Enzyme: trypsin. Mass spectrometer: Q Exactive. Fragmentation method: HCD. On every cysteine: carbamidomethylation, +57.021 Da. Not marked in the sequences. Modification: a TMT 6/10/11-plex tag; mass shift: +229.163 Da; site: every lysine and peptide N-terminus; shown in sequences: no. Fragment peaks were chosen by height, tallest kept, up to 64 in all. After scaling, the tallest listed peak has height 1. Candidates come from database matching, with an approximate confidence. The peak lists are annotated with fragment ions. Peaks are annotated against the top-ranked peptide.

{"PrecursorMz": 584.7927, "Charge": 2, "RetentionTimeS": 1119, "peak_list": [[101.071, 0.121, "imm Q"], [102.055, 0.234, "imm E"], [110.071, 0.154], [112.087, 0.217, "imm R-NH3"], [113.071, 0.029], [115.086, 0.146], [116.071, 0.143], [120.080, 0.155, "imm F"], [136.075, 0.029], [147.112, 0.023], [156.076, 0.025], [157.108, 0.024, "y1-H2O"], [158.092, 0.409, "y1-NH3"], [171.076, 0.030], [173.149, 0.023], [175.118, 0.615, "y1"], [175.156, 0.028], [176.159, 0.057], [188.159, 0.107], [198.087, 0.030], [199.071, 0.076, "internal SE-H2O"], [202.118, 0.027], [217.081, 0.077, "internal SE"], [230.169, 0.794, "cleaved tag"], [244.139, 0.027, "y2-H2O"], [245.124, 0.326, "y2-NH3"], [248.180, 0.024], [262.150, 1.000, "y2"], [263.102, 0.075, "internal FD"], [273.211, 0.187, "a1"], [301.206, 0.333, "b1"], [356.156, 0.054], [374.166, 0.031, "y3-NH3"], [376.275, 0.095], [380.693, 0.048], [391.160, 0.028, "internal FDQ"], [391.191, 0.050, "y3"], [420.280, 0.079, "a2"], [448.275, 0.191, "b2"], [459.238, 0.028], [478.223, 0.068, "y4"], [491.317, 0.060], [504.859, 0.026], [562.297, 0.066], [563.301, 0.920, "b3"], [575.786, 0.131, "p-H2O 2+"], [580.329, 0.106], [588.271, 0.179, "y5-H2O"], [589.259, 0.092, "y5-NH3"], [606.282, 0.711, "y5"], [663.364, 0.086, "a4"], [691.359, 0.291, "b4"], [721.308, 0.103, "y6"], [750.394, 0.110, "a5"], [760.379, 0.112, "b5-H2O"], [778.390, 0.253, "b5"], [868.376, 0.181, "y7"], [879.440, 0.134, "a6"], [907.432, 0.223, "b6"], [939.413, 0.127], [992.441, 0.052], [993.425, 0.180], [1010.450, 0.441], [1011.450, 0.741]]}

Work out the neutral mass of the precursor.
With 1.00728 as the proton mass, (m/z − 1.00728) × 2 = 1167.571 Da.

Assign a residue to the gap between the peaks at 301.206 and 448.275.
For a gap of 147.069, the match is phenylalanine (F), with residue mass 147.068.

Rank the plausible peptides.
AFDQSESR
Probability correct: 0.99

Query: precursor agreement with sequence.
m/z calculated: 584.7934. Resulting error: -1.2 ppm.